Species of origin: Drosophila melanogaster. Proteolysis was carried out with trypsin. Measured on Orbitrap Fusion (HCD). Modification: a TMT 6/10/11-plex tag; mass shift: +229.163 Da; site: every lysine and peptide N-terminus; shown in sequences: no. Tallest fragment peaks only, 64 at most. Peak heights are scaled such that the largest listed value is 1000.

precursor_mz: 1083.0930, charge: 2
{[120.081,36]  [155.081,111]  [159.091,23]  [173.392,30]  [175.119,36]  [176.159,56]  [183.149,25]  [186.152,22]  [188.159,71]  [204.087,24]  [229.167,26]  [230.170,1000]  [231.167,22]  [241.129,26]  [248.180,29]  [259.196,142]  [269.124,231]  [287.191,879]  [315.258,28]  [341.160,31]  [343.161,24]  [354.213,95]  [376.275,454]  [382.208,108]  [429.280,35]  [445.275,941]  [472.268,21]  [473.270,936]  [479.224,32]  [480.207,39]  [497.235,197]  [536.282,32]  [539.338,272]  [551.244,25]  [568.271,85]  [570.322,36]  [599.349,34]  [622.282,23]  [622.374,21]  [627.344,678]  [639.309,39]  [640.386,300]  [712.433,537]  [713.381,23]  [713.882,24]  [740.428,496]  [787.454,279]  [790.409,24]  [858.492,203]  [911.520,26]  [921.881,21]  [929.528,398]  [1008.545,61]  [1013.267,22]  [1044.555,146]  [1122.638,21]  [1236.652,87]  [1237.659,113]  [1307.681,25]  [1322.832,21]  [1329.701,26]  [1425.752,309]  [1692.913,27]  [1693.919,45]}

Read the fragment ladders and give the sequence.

Precursor record: m/z 1083.0930 | charge 2+ | neutral mass 2164.171 Da.

We read the y series from the C-terminus, starting from water plus a proton (19.018):
y1 376.275: +357.257 = K(+229.16)
y2 539.338: +163.063 = Y
y3 640.386: +101.048 = T
y4 787.454: +147.068 = F
y5 858.492: +71.038 = A
y6 929.528: +71.036 = A
y7 1044.555: +115.027 = D
y 1425.752: +381.197 = a gap, not read here
y 1692.913: +267.161 = a gap, not read here
Intact peptide (MH+) less the final y ion: 472.27 = a gap that could be D + Q, or E + N, or G + W, after taking off the terminal +229.16

The b ions, taken from the N-terminus, build up from a proton (1.007):
b1 287.191: +286.184 = G with the terminal +229.16
b2 473.270: +186.079 = W
b3 570.322: +97.052 = P
b4 627.344: +57.022 = G
b5 740.428: +113.084 = L/I
b 1008.545: +268.117 = a gap that could be H + M
b 1236.652: +228.107 = a gap that could be D + L/I, or E + V, or M + P
b 1307.681: +71.029 = A

Across the two ladders, b 1008.545 to the complement of y 1044.555: 113.09 = L/I

So far the sequence reads GWPGL[268.117]LDAAFTYK, with masses in place of the unread parts. I and L are not distinguished.

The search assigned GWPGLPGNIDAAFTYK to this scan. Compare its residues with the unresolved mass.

The gap of 268.117 is PGN, calculated 268.117.
Calculated mass 2164.172 Da; observed 2164.171 Da.

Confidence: 99%
Fragment assignments:
120.081: imm(F)
155.081: PG internal
159.091: imm(W)
230.170: tag ion
259.196: a1
269.124: PGN internal
287.191: b1
341.160: WPG internal
343.161: NID internal
376.275: y1
382.208: LPGN internal
445.275: a2
473.270: b2
497.235: PGNID internal
536.282: PGLPGN internal
539.338: y2
568.271: PGNIDA internal
570.322: b3
599.349: a4
622.374: y3-H2O
627.344: b4
640.386: y3
712.433: a5
713.381: y11(2+)
713.882: y11(2+) isotope
740.428: b5
787.454: y4
858.492: y5
911.520: y6-H2O
929.528: y6
1008.545: b8
1044.555: y7
1236.652: b10
1237.659: b10 isotope
1307.681: b11
1425.752: y11
1692.913: y14
1693.919: y14 isotope